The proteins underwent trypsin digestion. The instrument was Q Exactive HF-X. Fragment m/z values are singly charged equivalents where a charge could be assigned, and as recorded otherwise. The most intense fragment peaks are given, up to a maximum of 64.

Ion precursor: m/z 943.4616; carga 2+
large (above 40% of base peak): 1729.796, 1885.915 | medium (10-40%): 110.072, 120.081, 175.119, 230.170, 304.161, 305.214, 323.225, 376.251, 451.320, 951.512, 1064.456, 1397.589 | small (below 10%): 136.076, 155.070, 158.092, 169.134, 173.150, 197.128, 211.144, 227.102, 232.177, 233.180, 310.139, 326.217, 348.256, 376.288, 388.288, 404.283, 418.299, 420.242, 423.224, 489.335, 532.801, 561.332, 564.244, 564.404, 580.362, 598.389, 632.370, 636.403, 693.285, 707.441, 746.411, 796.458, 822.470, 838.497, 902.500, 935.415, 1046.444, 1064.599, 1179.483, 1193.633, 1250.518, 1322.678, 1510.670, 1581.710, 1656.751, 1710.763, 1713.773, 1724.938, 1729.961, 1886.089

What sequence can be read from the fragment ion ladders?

Charge 2+ and m/z 943.4616 put the neutral mass of the precursor at 1884.909 Da.

Reading from the C-terminal end, the y series starts at water plus a proton (19.018):
y1 175.119: +156.101 = R
y2 304.161: +129.042 = E
y4 564.244: +260.083 = a gap that fits E + M (order open)
y5 693.285: +129.041 = E
y7 935.415: +242.130 = a gap that fits E + L/I (order open)
y8 1064.456: +129.041 = E
y9 1179.483: +115.027 = D
y10 1250.518: +71.035 = A
y11 1397.589: +147.071 = F
y12 1510.670: +113.081 = L/I
Going from the last y ion to the whole peptide (MH+): 375.25 = A with the terminal +304.21

Stepping through the b ions from the N-terminus, beginning from a proton (1.007):
b1 376.251: +375.244 = A with the terminal +304.21
b2 489.335: +113.084 = L/I
b3 636.403: +147.068 = F
b4 707.441: +71.038 = A
b5 822.470: +115.029 = D
b6 951.512: +129.042 = E
b7 1064.599: +113.087 = L/I
b8 1193.633: +129.034 = E
b9 1322.678: +129.045 = E

These singly charged ions give only part of the sequence: [TMTpro]-ALFADELEE(260.083 Da)ER. Leu and Ile weigh the same, so both are written L.

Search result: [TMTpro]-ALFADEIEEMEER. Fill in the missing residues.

260.083 = ME (calculated 260.083)
Its calculated mass is 1884.910 Da, and the precursor gives 1884.909.

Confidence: almost certain, 99%
Fragment matches: imm(F) (120.08), y1-NH3 (158.09), y1 (175.12), y2 (304.16), tag ion (305.21), a1 (348.26), b1 (376.25), b2 (489.34), y4 (564.24), b3 (636.40), y5 (693.29), b4 (707.44), b5 (822.47), y7 (935.42), b6 (951.51), y8-H2O (1046.44), y8 (1064.46), b7 (1064.60), y9 (1179.48), b8 (1193.63), y10 (1250.52), b9 (1322.68), y11 (1397.59), y12 (1510.67), precursor (1885.92)